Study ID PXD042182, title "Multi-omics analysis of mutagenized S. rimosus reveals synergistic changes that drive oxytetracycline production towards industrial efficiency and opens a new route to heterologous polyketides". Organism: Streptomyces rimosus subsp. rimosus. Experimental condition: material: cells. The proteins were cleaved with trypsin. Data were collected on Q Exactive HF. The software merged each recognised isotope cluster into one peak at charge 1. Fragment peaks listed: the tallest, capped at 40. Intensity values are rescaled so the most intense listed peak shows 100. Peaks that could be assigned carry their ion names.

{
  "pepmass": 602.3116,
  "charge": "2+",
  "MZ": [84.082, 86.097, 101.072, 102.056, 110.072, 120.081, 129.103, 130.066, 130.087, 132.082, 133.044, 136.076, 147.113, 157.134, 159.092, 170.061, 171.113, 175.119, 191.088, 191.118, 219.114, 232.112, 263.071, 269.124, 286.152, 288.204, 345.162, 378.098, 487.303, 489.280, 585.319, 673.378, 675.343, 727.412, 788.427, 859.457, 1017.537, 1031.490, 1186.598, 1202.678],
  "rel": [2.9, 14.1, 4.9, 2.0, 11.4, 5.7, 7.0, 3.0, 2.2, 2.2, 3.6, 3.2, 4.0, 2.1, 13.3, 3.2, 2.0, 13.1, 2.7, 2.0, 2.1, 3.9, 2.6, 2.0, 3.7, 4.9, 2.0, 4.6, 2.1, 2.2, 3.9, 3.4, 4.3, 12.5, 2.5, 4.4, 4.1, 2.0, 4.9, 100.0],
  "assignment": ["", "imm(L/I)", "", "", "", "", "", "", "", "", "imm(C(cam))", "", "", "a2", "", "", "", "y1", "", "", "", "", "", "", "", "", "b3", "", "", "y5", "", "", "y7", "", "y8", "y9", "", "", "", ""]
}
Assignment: ALC[Carbamidomethyl]AIADAGSVR - 0.90
Mods: carbamidomethylation on C3
Theoretical neutral mass: 1202.6078 Da
Precursor mass error: +0.7 ppm
Backbone bonds with an ion: 5 of 11
Neutral mass: 1202.609 Da
Order taken from the database: A1-C3, A6-D7, A8-V11